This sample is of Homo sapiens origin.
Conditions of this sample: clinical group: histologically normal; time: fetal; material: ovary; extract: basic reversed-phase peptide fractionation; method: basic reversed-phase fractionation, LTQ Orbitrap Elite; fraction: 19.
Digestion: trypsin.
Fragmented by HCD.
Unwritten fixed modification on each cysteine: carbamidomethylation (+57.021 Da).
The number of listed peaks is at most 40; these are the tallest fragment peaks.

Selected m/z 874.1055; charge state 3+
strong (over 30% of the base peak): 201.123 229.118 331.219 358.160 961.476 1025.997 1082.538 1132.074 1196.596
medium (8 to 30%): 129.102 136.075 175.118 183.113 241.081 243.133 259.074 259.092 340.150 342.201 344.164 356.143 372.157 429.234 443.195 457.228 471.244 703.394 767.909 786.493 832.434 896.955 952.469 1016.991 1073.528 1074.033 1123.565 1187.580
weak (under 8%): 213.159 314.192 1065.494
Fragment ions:
175.118,y1+ +R
331.219,y2+ +R
786.493,y6+
703.394,y11++
767.909,y12++ +E
832.434,y13++ +E
896.955,y14++ +E
961.476,y15++ +E
1025.997,y16++ +E
1082.538,y17++ +L
1132.074,y18++ +V
1196.596,y19++ +E
229.118,b2+ +VE
358.160,b3+ +E
457.228,b4+ +V
314.192,y2-NH3+
952.469,y15-H2O++
1016.991,y16-H2O++
1073.528,y17-H2O++
1074.033,y17-NH3++
1123.565,y18-NH3++
1187.580,y19-H2O++
340.150,b3-H2O+
201.123,a2+
429.234,a4+
213.159,int(VL)
241.081,int(EE-H2O)
243.133,int(LE)
259.092,int(EE)
342.201,int(EVL)
471.244,int(EEVL)
136.075,imm Y
Possible sequences:
* VEEVLEEEEEEYVVEKVLDRR	99%
Modifications: none
Chemical formula: C113H182N28O43
Error: +1.2 ppm
Bonds covered: 12 of 20
Order taken from the database: V1-E2, E11-E15, K16-D19